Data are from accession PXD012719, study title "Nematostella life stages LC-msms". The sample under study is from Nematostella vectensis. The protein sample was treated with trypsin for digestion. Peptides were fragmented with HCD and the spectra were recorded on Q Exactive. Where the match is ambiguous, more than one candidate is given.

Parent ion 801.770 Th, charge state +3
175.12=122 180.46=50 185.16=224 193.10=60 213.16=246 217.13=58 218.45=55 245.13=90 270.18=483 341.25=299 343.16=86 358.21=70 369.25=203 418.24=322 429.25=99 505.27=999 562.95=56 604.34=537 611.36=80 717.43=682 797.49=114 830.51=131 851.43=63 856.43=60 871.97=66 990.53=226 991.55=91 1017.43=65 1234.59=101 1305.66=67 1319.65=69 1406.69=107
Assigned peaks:
m/z 505.27: y(5)
m/z 717.43: y(7)
m/z 604.34: y(6)
m/z 270.18: b(3)
m/z 418.24: y(4)
m/z 341.25: a(4)
m/z 213.16: b(2)
m/z 990.53: y(9)
m/z 185.16: a(2)
m/z 369.25: b(4)
m/z 830.51: y(8)
m/z 175.12: y(1)
m/z 797.49: b(8)
m/z 1406.69: y(13)
m/z 1234.59: y(11)
m/z 429.25: internal-PFLA
m/z 245.13: internal-PF
m/z 358.21: internal-PFL
m/z 1305.66: y(12)
m/z 217.13: internal-PF-CO
Possible sequences:
#1 VLGVPFLATVTADEC(cam)ILVSSVGR | very high, 99%
Mods: carbamidomethylation on C15; Elemental formula: C107H179N27O33S; Calculated mass: 2402.2879 Da; Intensity explained: 87%; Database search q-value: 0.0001; Protein's organism: Nematostella vectensis